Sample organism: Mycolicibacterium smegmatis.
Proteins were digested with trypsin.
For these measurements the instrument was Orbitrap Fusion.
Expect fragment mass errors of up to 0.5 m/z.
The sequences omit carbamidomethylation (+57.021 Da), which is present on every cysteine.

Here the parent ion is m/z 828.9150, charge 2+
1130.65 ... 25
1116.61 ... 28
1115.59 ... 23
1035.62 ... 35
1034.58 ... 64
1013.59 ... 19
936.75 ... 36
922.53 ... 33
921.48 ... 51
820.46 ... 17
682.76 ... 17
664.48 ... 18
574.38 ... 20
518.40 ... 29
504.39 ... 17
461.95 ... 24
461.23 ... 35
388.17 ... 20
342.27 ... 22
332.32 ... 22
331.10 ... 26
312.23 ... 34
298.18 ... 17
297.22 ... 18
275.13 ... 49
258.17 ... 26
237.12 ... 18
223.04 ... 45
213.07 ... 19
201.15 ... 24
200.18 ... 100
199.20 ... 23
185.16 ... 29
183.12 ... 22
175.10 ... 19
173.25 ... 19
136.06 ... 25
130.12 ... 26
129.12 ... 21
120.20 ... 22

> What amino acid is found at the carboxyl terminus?
That is glycine (G).

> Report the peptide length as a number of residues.
15 amino acid residues.

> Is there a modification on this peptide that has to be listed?
No, nothing to report.

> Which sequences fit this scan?
VHAVEQQEILDTAFG (prob. 99%)

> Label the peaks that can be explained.
223.04 -> y(2), 237.12 -> b(2), 664.48 -> b(6), 921.48 -> b(8), 461.23 -> b(8)^2, 1034.58 -> b(9), 574.38 -> b(10)^2, 518.40 -> b(5)-18, 1130.65 -> b(10)-17, 120.20 -> Imm-F, 922.53 -> b(8)+i, 1035.62 -> b(9)+i

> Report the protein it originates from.
Multifunctional 2-oxoglutarate metabolism enzyme (kgd, A0R2B1), residues 1213 to 1227.

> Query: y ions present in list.
y2.